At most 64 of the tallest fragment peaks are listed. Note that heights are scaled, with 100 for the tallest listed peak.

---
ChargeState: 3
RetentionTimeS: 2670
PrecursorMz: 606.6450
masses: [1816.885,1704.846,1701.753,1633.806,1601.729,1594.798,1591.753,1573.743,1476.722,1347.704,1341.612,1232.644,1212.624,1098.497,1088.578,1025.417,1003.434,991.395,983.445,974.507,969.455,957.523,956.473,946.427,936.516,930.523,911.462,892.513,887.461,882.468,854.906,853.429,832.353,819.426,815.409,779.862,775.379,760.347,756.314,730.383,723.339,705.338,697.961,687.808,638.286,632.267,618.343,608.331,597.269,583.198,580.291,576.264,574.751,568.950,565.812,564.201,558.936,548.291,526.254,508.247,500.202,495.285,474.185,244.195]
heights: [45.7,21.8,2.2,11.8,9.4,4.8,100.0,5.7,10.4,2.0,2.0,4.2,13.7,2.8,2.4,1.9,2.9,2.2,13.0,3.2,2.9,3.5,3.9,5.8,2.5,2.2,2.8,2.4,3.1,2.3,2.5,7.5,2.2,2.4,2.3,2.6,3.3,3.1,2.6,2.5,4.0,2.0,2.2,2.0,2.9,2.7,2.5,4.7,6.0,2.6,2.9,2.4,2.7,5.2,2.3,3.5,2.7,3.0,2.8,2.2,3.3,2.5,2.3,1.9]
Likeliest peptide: LLDEDEKRPFVEEAK (high, 90%)
Formula: C80H128N20O28
Theoretical neutral mass: 1816.9207 Da
Intensity explained: 41%
Cleavages seen: 6 of 14
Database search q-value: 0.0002
Species: Homo sapiens
Precursor neutral mass: 1816.913 Da
Order not shown by the fragments: E6-R8, P9-K15
Ion assignments: {"y14^3": 568.950, "y10-NH3^2": 608.331, "y6-NH3": 705.338, "y7": 819.426, "y8-H2O": 957.523, "y10": 1232.644, "y11": 1347.704, "y12": 1476.722, "y13-H2O": 1573.743, "y13": 1591.753, "y14": 1704.846}

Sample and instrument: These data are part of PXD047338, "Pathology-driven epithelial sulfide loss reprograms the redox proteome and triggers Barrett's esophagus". The sample material stems from Homo sapiens. Conditions of this sample: material: esophageal biopsy. Enzyme used for proteolysis: trypsin. Spectra were acquired on timsTOF Pro 2.